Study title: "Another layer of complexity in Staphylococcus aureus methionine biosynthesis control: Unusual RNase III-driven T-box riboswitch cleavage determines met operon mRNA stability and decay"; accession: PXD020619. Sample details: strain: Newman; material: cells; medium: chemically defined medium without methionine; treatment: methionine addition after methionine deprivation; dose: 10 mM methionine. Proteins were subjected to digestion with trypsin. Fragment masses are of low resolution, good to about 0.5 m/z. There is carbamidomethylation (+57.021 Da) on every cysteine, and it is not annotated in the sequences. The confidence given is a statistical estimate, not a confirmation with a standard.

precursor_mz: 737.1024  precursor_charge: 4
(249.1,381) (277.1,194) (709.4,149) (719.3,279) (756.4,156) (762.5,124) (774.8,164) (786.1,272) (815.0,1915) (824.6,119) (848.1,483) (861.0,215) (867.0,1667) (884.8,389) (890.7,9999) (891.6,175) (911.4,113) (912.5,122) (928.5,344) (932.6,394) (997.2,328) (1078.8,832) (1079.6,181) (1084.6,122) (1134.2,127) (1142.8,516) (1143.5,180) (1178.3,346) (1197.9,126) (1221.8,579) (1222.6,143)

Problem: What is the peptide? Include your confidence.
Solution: YLAGVSAQYESEVVYHNMEKELEEK (0.99)

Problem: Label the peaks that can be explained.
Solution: 249.1 a2, 786.1 y19 3+, 815.0 y20 3+, 867.0 y22 3+, 890.7 y23 3+ or b23 3+, 932.6 y15 2+, 997.2 y16 2+, 1078.8 y17 2+, 1142.8 y18 2+, 1178.3 y19 2+, 1221.8 y20 2+

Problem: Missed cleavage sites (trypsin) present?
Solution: Missed cleavages: 1; C-terminal to K20.

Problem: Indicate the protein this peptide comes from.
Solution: Iron-sulfur cluster assembly SufBD family protein SAV0846 (SAV0846, Q99VF9), residues 115 to 139.

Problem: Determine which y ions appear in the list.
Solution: y15, y16, y17, y18, y19, y20 and y22.